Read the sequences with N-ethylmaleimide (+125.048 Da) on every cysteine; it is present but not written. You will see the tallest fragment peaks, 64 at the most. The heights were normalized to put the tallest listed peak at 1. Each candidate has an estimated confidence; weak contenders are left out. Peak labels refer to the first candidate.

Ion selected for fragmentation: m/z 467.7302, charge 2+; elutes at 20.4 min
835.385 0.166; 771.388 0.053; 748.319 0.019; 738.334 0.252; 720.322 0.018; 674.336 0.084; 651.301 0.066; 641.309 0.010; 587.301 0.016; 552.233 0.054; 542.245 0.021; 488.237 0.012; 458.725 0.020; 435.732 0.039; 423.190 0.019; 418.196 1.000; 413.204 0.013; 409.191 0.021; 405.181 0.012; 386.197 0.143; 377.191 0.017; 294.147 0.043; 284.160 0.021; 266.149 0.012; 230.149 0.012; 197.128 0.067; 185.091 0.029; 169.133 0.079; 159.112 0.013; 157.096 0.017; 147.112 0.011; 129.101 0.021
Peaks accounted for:
- y1 +K, 147.112
- y2 +M(ox), 294.147
- y3 +E, 423.190
- y4 +E, 552.233
- y5 +V, 651.301
- y6 +S, 738.334
- y7 +P, 835.385
- y7^2, 418.196
- b2 +VP, 197.128
- b3 +S, 284.160
- b6 +VEE, 641.309
- y1-H2O, 129.101
- y2-CH4SO, 230.149
- y3-H2O, 405.181
- y4-CH4SO, 488.237
- y5-CH4SO, 587.301
- y6-CH4SO, 674.336
- y6-H2O, 720.322
- y7-CH4SO, 771.388
- y7-CH4SO^2, 386.197
- y7-H2O^2, 409.191
- b3-H2O, 266.149
- a2, 169.133
- parent-CH4SO^2, 435.732
- parent-H2O^2, 458.725
- int(PS-CO), 157.096
- int(PS), 185.091
- int(PSVE), 413.204
- int(PSVEE), 542.245
Possible sequences:
- VPSVEEM(ox)K	99%
Formula: C39H67N9O15S | Theoretical neutral mass: 933.4477 Da | Precursor error: -2.0 ppm

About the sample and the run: The study's record names Yarrowia lipolytica and Rhodotorula toruloides. enzyme=trypsin. The spectra were recorded with HCD fragmentation.